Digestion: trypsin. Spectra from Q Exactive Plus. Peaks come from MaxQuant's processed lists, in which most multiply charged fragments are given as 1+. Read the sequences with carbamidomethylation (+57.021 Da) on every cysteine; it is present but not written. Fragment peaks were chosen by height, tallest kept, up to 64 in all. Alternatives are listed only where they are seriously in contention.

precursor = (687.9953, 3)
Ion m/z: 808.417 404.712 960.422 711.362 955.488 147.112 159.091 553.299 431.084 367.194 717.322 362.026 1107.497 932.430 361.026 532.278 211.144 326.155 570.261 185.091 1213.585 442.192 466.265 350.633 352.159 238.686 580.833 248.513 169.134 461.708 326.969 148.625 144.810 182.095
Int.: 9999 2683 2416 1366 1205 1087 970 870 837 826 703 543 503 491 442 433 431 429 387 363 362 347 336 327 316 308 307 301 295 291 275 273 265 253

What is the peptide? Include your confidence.
1. FPTNEQWGFFPSASVGYK 0.99

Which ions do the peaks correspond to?
y1: 147.112
imm(W): 159.091
internal PS: 185.091
y3: 367.194
y8++: 404.712
internal PTNE: 442.192
y4: 466.265
y5: 553.299
y7: 711.362
b6: 717.322
y8: 808.417
a8: 932.430
y9: 955.488
b8: 960.422
b9: 1107.497